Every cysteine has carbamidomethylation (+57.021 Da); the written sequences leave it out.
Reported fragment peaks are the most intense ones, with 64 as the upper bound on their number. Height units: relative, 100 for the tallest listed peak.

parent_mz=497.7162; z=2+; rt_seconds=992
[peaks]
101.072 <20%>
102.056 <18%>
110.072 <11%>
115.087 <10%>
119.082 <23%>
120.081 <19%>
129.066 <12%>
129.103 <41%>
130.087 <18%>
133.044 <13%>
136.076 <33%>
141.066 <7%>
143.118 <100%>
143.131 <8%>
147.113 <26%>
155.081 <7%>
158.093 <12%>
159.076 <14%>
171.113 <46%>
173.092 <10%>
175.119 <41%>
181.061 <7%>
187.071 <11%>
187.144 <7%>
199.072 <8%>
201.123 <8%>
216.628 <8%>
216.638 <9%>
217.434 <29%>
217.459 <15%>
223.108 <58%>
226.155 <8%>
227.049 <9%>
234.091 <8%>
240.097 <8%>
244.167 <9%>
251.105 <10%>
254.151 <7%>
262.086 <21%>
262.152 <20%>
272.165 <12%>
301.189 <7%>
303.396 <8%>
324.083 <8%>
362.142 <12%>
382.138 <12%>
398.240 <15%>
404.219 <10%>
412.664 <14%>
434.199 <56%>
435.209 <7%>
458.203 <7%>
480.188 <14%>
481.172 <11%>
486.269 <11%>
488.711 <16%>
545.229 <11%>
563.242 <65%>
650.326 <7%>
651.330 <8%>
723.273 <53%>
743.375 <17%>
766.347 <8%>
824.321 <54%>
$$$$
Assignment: GLTCEGDRS
Confidence: 0.99
PTMs: only the fixed ones | Molecular formula: C37H63N13O17S | Cleavages seen: 5 of 8 | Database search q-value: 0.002 | Protein's organism: Mus musculus | Neutral mass: 993.418 Da | Order taken from the database: G1-L2, G6-D7, R8-S9
Fragment annotation: 143.118 -> a2, 563.242 -> y5, 434.199 -> y4, 824.321 -> y7, 723.273 -> y6, 171.113 -> b2, 262.152 -> y2, 102.056 -> immonium E, 488.711 -> parent-H2O++, 412.664 -> y7++, 133.044 -> immonium C(cam), 362.142 -> y6++, 545.229 -> y5-H2O, 244.167 -> a3, 254.151 -> b3-H2O, 458.203 -> internal EGDR

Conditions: The study's record names Homo sapiens and Mus musculus. The proteins were cleaved with trypsin. Fragment ions were generated by HCD.